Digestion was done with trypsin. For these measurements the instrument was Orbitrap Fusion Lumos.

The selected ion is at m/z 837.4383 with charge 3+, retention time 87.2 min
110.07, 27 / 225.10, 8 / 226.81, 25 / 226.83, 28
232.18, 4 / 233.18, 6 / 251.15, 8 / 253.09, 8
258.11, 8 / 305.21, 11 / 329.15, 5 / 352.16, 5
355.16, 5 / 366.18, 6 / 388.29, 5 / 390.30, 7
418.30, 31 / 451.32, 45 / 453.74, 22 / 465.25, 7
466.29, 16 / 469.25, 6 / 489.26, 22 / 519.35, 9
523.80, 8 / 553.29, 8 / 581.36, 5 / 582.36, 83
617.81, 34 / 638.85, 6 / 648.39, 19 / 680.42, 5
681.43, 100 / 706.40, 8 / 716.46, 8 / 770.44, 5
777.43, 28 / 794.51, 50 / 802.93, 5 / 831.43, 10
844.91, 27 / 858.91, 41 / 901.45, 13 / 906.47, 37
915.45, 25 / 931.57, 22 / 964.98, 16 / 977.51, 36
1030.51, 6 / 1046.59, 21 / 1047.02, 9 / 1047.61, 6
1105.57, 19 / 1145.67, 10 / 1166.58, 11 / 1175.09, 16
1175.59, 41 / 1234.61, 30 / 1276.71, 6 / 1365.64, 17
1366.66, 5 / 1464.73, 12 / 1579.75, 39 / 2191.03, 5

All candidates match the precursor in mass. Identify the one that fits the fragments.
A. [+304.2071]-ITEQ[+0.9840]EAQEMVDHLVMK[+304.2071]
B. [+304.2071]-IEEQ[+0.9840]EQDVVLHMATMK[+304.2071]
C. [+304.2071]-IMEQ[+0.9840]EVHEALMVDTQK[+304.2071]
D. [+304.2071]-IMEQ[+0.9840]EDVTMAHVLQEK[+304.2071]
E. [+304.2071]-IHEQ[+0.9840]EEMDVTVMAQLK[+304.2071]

A

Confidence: 99%
Labelled peaks: 451.32 y(1), 582.36 y(2), 681.43 y(3), 794.51 y(4), 931.57 y(5), 466.29 y(5)^2, 1046.59 y(6), 523.80 y(6)^2, 1145.67 y(7), 1276.71 y(8), 638.85 y(8)^2, 802.93 y(11)^2, 1047.02 y(15)^2, 418.30 b(1), 519.35 b(2), 648.39 b(3), 777.43 b(4), 906.47 b(5), 977.51 b(6), 1105.57 b(7), 1234.61 b(8), 1365.64 b(9), 1464.73 b(10), 1579.75 b(11), 858.91 b(12)^2, 915.45 b(13)^2, 964.98 b(14)^2, 1030.51 b(15)^2, 390.30 a(1), 831.43 p-H2O^3, 225.10 int. DH-CO, 251.15 int. HL, 253.09 int. DH, 258.11 int. QE, 329.15 int. EAQ, 352.16 int. VDH, 366.18 int. DHL, 465.25 int. VDHL, 110.07 Imm-H, 305.21 intact tag